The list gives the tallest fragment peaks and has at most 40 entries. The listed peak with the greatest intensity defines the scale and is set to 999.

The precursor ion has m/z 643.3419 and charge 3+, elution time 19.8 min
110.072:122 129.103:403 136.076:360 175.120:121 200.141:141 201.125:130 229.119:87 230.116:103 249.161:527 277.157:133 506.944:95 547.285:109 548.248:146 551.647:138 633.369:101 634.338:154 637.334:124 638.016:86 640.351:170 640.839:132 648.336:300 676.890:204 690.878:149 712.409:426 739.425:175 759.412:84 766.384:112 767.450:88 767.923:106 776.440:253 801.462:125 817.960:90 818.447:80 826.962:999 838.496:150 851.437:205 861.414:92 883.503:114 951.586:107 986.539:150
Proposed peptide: (pyro)-QGLEHLAEKYKTGESVR - near certain
Mods: cyclisation to pyroglutamate on the N-terminus | Calculated mass: 1926.9799 Da | Error: +12.4 ppm | Share of listed intensity explained: 29% | Backbone bonds with an ion: 8 of 16 | From protein: Acetylornithine aminotransferase (argD, A0A8S0W224) | Stretches of unproven order: Q1-E4, A7-E8, K9-Y10, G13-V16
Matched peaks:
| m/z | ion |
|---|---|
| 136.076 | immonium Y |
| 648.336 | y6 |
| 776.440 | y7 |
| 634.338 | y11++ |
| 690.878 | y12++ |
| 548.248 | b5 |
| 640.839 | b11++ |
| 637.334 | precursor-H2O+++ |
| 110.072 | immonium H |
| 175.120 | y1 |
| 547.285 | y5 |
| 861.414 | b8 |
| 759.412 | y13++ |

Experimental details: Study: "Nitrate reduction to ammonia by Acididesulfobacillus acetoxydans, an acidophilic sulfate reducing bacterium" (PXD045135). Organism of origin: Acididesulfobacillus acetoxydans. The sample: strain: DSM 29876; material: cells; medium: anoxic basal medium with glycerol and yeast extract; time: mid-exponential phase; treatment: nitrate as electron acceptor (20 mM nitrate). Proteins were proteolysed with trypsin. Instrument: Orbitrap Exploris 480, HCD.